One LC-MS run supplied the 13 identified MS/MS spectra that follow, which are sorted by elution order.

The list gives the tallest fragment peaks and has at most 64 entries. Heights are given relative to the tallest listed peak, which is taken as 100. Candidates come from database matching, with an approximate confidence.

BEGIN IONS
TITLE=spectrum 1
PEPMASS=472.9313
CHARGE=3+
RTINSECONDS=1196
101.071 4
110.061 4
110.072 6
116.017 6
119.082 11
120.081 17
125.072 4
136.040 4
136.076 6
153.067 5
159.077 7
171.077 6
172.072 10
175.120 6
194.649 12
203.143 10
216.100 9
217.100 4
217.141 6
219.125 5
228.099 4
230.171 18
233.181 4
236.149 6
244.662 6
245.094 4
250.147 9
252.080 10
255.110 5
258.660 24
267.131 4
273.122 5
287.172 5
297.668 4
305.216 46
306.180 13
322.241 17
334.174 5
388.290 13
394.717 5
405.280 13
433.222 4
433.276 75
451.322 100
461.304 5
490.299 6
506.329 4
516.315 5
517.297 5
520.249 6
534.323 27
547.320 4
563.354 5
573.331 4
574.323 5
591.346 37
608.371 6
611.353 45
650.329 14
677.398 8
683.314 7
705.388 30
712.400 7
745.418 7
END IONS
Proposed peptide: (+304.21)-QTGNTC(+57.02)K(+304.21) - 0.99
Identified fragments:
* 451.322 = y_1
* 611.353 = y_2
* 306.180 = y_2^2
* 712.400 = y_3
* 433.276 = b_1
* 534.323 = b_2
* 591.346 = b_3
* 705.388 = b_4
* 297.668 = y_2-17^2
* 516.315 = b_2-18
* 517.297 = b_2-17
* 573.331 = b_3-18
* 574.323 = b_3-17
* 405.280 = a_1
* 506.329 = a_2
* 563.354 = a_3
* 159.077 = TG internal
* 172.072 = GN internal
* 216.100 = NT internal
* 255.110 = TGN-18 internal
* 273.122 = TGN internal
* 101.071 = immonium Q
* 305.216 = cleaved tag

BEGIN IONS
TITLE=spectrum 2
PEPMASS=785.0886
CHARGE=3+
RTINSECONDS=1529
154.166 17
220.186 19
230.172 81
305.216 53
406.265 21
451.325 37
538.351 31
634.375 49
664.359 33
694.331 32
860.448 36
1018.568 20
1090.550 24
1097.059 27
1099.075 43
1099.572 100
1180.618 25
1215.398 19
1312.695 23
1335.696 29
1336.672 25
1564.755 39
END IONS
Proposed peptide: (+304.21)-TLDGGNRPPDVTC(+57.02)QSK(+304.21) - 0.90
Identified fragments:
* 451.325 = y_1
* 538.351 = y_2
* 1335.696 = y_9
* 860.448 = y_13^2
* 406.265 = b_1
* 634.375 = b_3
* 1018.568 = b_7
* 664.359 = b_10^2
* 305.216 = cleaved tag

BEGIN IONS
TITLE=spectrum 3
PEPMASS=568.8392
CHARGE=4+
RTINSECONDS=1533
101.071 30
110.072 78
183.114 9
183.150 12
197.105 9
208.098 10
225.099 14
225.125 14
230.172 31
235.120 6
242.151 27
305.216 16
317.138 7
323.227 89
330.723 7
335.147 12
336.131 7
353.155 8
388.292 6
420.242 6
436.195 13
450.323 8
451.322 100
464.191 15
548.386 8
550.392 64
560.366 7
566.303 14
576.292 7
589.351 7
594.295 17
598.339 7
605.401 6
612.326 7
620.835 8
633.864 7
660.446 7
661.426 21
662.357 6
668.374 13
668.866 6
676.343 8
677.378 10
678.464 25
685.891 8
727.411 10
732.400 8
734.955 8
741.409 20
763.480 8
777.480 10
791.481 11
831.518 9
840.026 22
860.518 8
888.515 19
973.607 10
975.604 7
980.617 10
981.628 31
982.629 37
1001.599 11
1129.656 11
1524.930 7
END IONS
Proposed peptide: (+304.21)-LQQSHPLSASQIQVK(+304.21) - 0.90
Identified fragments:
* 451.322 = y_1
* 550.392 = y_2
* 598.339 = b_8^2
* 633.864 = b_9^2
* 677.378 = b_10^2
* 741.409 = b_11^2
* 661.426 = y_3-17
* 668.374 = b_10-18^2
* 668.866 = b_10-17^2
* 732.400 = b_11-18^2
* 101.071 = immonium Q
* 110.072 = immonium H
* 305.216 = cleaved tag

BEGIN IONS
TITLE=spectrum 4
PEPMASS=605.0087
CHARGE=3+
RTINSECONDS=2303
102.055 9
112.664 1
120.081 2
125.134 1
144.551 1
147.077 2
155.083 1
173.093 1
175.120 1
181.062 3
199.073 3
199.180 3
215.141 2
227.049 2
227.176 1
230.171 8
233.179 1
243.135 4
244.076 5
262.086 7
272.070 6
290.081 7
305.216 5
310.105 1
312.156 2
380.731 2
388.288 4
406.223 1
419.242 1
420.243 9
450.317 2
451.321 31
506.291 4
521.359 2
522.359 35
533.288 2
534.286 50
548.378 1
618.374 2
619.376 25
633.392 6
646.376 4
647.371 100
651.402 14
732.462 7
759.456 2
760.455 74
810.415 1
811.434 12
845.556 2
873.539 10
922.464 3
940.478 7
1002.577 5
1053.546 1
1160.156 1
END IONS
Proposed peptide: (+304.21)-DNILIEC(+57.02)EAK(+304.21) - 0.99
Identified fragments:
* 451.321 = y_1
* 522.359 = y_2
* 651.402 = y_3
* 811.434 = y_4
* 406.223 = y_4^2
* 940.478 = y_5
* 420.243 = b_1
* 534.286 = b_2
* 647.371 = b_3
* 760.455 = b_4
* 873.539 = b_5
* 1002.577 = b_6
* 633.392 = y_3-18
* 922.464 = y_5-18
* 506.291 = a_2
* 619.376 = a_3
* 732.462 = a_4
* 199.180 = IL-28 internal
* 215.141 = IE-28 internal
* 227.176 = IL internal
* 243.135 = IE internal
* 262.086 = EC(+57.02)-28 internal
* 272.070 = EC(+57.02)-18 internal
* 290.081 = EC(+57.02) internal
* 102.055 = immonium E
* 305.216 = cleaved tag

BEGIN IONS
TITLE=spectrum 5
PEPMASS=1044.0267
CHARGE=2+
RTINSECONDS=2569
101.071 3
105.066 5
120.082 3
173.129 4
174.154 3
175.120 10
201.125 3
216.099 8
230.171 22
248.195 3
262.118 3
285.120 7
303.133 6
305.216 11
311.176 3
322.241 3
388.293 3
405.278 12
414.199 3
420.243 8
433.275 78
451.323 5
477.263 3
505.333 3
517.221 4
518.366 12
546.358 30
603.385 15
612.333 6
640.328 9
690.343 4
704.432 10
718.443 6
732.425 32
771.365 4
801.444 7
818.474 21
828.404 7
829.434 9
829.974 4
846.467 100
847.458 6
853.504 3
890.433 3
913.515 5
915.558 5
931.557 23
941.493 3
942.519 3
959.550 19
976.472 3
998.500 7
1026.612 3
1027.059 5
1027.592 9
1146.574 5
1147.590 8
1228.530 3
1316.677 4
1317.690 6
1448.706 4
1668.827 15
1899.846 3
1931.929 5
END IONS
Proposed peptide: (+304.21)-DGYMGIGLSAQGVNMNR - 0.90
Identified fragments:
* 175.120 = y_1
* 690.343 = y_6
* 976.472 = y_9
* 1146.574 = y_11
* 1316.677 = y_13
* 420.243 = b_1
* 477.263 = b_2
* 640.328 = b_3
* 771.365 = b_4
* 828.404 = b_5
* 998.500 = b_7
* 517.221 = y_4-17
* 612.333 = a_3
* 101.071 = immonium Q
* 305.216 = cleaved tag
* 1317.690 = y_13 13C

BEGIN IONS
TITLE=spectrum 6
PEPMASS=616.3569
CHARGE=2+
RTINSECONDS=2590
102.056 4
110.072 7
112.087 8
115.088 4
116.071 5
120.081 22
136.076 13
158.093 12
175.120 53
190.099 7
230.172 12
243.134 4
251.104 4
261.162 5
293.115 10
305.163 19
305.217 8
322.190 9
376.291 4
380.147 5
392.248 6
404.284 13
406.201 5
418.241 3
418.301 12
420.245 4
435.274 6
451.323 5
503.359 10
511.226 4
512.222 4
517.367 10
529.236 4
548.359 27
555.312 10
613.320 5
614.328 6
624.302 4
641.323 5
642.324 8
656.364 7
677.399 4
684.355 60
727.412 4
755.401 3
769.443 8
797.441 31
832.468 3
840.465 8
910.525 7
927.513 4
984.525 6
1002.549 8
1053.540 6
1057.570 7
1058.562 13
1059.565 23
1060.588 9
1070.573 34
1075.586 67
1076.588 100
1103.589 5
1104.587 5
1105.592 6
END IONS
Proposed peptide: (+304.21)-SYEIIFR - 0.99
Identified fragments:
* 175.120 = y_1
* 322.190 = y_2
* 435.274 = y_3
* 548.359 = y_4
* 677.399 = y_5
* 840.465 = y_6
* 392.248 = b_1
* 555.312 = b_2
* 684.355 = b_3
* 797.441 = b_4
* 910.525 = b_5
* 158.093 = y_1-17
* 305.163 = y_2-17
* 656.364 = a_3
* 769.443 = a_4
* 406.201 = YEI internal
* 102.056 = immonium E
* 112.087 = immonium R-17
* 120.081 = immonium F
* 136.076 = immonium Y
* 305.217 = cleaved tag

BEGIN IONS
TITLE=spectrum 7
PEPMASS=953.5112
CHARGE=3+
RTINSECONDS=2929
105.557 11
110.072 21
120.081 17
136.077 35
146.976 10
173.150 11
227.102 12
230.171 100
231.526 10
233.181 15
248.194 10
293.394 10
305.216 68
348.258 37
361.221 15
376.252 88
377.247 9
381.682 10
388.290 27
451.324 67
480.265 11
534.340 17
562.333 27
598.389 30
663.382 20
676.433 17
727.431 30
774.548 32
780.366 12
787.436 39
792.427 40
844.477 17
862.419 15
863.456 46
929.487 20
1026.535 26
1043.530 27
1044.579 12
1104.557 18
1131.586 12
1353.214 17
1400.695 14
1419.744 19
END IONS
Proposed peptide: (+304.21)-AWTEAYK(+304.21)DLENSDEFK(+304.21) - 0.99
Identified fragments:
* 451.324 = y_1
* 598.389 = y_2
* 727.431 = y_3
* 929.487 = y_5
* 1043.530 = y_6
* 1400.695 = y_9
* 376.252 = b_1
* 562.333 = b_2
* 663.382 = b_3
* 792.427 = b_4
* 863.456 = b_5
* 1026.535 = b_6
* 787.436 = b_8^2
* 348.258 = a_1
* 534.340 = a_2
* 120.081 = immonium F
* 136.077 = immonium Y
* 305.216 = cleaved tag

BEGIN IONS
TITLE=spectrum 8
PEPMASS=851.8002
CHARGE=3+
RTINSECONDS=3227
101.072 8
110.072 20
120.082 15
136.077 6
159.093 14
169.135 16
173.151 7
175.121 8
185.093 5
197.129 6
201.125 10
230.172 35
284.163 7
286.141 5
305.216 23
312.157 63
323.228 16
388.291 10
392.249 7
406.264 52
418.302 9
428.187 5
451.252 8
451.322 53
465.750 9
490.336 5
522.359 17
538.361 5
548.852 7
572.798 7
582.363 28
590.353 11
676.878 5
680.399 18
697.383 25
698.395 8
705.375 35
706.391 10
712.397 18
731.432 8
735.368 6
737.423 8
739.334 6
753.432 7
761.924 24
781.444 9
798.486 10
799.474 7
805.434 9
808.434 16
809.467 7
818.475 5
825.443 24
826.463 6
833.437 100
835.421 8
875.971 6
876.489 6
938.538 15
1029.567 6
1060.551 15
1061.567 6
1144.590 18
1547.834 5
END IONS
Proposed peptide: (+304.21)-TPSDQPVDIGTSLIQDMK(+304.21) - 0.99
Identified fragments:
* 451.322 = y_1
* 582.363 = y_2
* 697.383 = y_3
* 825.443 = y_4
* 938.538 = y_5
* 406.264 = b_1
* 590.353 = b_3
* 705.375 = b_4
* 833.437 = b_5
* 1029.567 = b_7
* 1144.590 = b_8
* 808.434 = y_4-17
* 169.135 = PV-28 internal
* 185.093 = PS internal
* 197.129 = PV internal
* 201.125 = SL internal
* 286.141 = DIG internal
* 312.157 = PVD internal
* 101.072 = immonium Q
* 305.216 = cleaved tag

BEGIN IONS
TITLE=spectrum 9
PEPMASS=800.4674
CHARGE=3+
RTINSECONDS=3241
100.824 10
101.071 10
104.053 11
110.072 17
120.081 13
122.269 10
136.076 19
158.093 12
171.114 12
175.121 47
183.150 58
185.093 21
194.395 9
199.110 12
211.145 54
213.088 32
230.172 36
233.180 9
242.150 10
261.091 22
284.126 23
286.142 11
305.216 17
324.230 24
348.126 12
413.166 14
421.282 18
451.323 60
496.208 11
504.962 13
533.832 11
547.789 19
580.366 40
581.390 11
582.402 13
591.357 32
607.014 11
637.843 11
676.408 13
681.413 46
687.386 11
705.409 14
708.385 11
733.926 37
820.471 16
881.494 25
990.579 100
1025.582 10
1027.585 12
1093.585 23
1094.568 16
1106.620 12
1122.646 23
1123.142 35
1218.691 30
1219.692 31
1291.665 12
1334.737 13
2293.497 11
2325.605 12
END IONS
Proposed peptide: (+304.21)-K(+304.21)TVEDLDGLIQQIYR - 0.90
Identified fragments:
* 175.121 = y_1
* 820.471 = y_6
* 990.579 = y_8
* 1218.691 = y_10
* 591.357 = b_5^2
* 705.409 = b_7^2
* 733.926 = b_8^2
* 158.093 = y_1-17
* 286.142 = LDG internal
* 101.071 = immonium Q
* 136.076 = immonium Y
* 305.216 = cleaved tag
* 1219.692 = y_10 13C

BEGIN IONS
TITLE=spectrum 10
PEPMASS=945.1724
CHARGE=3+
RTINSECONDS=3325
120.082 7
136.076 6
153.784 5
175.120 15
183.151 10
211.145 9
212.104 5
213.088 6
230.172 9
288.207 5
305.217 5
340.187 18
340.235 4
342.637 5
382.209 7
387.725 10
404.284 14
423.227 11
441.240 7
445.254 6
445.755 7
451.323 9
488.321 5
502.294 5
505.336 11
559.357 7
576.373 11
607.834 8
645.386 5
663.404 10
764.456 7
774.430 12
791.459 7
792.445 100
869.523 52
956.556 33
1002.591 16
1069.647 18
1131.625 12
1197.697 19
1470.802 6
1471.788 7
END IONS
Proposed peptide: (+304.21)-VTASEPLETMGSEGALSPGGVASLLR - 0.99
Identified fragments:
* 175.120 = y_1
* 288.207 = y_2
* 488.321 = y_4
* 559.357 = y_5
* 869.523 = y_9
* 956.556 = y_10
* 1069.647 = y_11
* 1197.697 = y_13
* 1470.802 = y_16
* 404.284 = b_1
* 505.336 = b_2
* 576.373 = b_3
* 663.404 = b_4
* 792.445 = b_5
* 1002.591 = b_7
* 1131.625 = b_8
* 645.386 = b_4-18
* 774.430 = b_5-18
* 764.456 = a_5
* 183.151 = PL-28 internal
* 211.145 = PL internal
* 212.104 = PGG internal
* 340.187 = EPL internal
* 382.209 = PGGVA internal
* 441.240 = PLET internal
* 305.217 = cleaved tag

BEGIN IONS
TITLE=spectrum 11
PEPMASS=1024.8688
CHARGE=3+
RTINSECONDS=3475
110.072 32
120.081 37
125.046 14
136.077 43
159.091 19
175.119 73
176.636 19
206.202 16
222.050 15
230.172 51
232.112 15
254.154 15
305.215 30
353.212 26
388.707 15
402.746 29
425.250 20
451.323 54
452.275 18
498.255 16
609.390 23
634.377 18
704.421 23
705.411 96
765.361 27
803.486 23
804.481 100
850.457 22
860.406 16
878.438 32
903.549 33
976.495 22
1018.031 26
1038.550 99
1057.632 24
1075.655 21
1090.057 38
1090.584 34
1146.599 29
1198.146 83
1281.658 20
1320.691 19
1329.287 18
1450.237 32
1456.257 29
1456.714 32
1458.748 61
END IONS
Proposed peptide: (+304.21)-EEDSIWFRPTLLQDSGLYAC(+57.02)VIR - 0.90
Identified fragments:
* 175.119 = y_1
* 1038.550 = y_9
* 1198.146 = y_20^2
* 765.361 = b_4
* 878.438 = b_5
* 1018.031 = b_14^2
* 1090.057 = b_16^2
* 1146.599 = b_17^2
* 120.081 = immonium F
* 136.077 = immonium Y
* 159.091 = immonium W
* 305.215 = cleaved tag
Probably mixed in: (+304.21)-VTEAVVATMPEGLTPDLVQEAC(+57.02)ESELNEATGTK(+304.21) (4+), giving y_1 451.323, y_3 609.390, b_3 634.377, b_4 705.411, b_5 804.481, b_6 903.549

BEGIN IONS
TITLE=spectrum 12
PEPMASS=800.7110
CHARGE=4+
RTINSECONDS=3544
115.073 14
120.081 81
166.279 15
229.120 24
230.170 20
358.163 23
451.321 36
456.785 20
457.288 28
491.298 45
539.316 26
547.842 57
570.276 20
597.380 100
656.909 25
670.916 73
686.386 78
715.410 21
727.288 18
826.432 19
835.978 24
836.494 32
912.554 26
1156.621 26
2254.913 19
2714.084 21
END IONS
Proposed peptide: (+304.21)-AYFILDEFLLGGEVQETSK(+304.21)K(+304.21) - 0.90
Identified fragments:
* 451.321 = y_1
* 835.978 = y_10^2
* 539.316 = b_2
* 686.386 = b_3
* 912.554 = b_5
* 1156.621 = b_7
* 358.163 = LDE internal
* 120.081 = immonium F

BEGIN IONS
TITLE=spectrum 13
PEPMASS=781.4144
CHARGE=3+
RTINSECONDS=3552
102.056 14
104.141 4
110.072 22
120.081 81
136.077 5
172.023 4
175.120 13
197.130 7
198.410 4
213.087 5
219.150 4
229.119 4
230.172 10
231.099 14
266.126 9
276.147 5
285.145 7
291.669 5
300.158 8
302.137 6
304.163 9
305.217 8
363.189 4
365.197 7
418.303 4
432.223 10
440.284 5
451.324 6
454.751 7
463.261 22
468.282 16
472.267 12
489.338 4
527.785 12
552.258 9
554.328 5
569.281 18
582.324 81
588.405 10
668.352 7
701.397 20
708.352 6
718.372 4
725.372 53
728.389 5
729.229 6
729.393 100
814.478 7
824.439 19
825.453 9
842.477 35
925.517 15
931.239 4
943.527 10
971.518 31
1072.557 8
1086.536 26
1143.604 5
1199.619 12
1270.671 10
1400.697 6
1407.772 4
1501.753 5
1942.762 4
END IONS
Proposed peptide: (+304.21)-YNFLTEALDFVGVHQER - 0.99
Identified fragments:
* 175.120 = y_1
* 304.163 = y_2
* 432.223 = y_3
* 569.281 = y_4
* 285.145 = y_4^2
* 668.352 = y_5
* 725.372 = y_6
* 363.189 = y_6^2
* 824.439 = y_7
* 971.518 = y_8
* 1086.536 = y_9
* 1199.619 = y_10
* 1270.671 = y_11
* 468.282 = b_1
* 582.324 = b_2
* 729.393 = b_3
* 842.477 = b_4
* 943.527 = b_5
* 1072.557 = b_6
* 1143.604 = b_7
* 552.258 = y_4-17
* 708.352 = y_6-17
* 825.453 = b_4-17
* 925.517 = b_5-18
* 1501.753 = b_10-17
* 440.284 = a_1
* 554.328 = a_2
* 701.397 = a_3
* 814.478 = a_4
* 213.087 = TE-18 internal
* 229.119 = LD internal
* 231.099 = TE internal
* 266.126 = HQ internal
* 300.158 = ALD internal
* 302.137 = TEA internal
* 365.197 = VHQ internal
* 102.056 = immonium E
* 110.072 = immonium H
* 120.081 = immonium F
* 136.077 = immonium Y
* 305.217 = cleaved tag

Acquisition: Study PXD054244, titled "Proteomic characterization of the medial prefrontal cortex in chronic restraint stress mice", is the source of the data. The sample was taken from Mus musculus. Recorded for this sample: material: medial prefrontal cortex. The proteins underwent trypsin digestion. Data were collected on Orbitrap Fusion Lumos.